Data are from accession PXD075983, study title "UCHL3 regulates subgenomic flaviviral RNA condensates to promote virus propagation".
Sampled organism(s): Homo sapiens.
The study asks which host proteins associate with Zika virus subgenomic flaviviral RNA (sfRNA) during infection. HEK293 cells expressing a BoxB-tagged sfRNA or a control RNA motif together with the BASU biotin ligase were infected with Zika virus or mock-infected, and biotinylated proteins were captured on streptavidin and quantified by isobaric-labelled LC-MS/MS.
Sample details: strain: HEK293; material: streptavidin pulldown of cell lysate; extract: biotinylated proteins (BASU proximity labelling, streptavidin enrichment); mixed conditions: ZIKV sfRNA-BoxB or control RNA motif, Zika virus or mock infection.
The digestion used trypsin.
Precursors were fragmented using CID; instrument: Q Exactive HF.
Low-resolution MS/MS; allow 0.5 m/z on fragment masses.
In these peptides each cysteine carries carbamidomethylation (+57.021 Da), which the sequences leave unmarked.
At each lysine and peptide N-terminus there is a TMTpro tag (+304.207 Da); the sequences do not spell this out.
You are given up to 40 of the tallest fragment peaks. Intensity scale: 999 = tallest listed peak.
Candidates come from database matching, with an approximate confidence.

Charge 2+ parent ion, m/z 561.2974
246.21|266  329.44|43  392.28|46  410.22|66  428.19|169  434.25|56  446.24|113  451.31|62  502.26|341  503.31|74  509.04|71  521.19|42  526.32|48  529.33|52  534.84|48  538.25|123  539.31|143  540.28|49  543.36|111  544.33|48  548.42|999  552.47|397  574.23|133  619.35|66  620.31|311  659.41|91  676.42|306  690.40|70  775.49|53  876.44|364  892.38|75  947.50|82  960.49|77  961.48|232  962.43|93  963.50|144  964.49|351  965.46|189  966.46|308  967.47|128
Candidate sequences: {"EADGGGVGR": 0.90}
Bonds covered: 3 of 8 | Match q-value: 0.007 | Source protein: Remodeling and spacing factor 1 (RSF1, Q96T23) | Protein positions: 1040-1048 | Taxon: Homo sapiens | Precursor neutral mass: 1120.580 Da | Residues the ladder does not order: A2-D3, G4-G8
Labelled peaks:
552.47 precursor-H2O^2
502.26 y(6)
620.31 b(3)
428.19 y(5)-NH3
659.41 b(4)-H2O
947.50 b(8)
503.31 y(6) iso1
434.25 b(1)